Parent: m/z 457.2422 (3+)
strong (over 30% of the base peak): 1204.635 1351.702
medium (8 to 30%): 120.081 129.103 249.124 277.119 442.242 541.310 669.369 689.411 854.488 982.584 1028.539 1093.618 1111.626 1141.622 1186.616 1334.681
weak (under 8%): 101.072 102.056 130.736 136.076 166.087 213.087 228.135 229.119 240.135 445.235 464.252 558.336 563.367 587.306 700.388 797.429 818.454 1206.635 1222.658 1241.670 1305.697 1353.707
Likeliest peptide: EEEKYQLRKF
Probability: 0.99
Mods: none; Chemical formula: C62H96N16O19; Calculated mass: 1368.7038 Da; Backbone bonds with an ion: 5 of 9; Organism: Homo sapiens; Observed mass: 1368.705 Da
Annotation: 101.07: imm Q | 102.06: a1 | 120.08: imm F | 136.08: imm Y | 166.09: y1 | 563.37: y4 | 854.49: y6 | 982.58: y7 | 1093.62: y8-H2O | 1111.63: y8 | 1186.62: b9-H2O | 1204.64: b9 | 1222.66: y9-H2O

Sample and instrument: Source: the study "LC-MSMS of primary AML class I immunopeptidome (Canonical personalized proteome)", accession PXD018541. Taxonomy: Homo sapiens. Conditions of this sample: material: xenograft tumor from NSG mouse; clinical group: acute myeloid leukemia; extract: MHC class I peptides. Keep in mind that nobody digested this sample with a protease before measuring it. The instrument used was Q Exactive HF.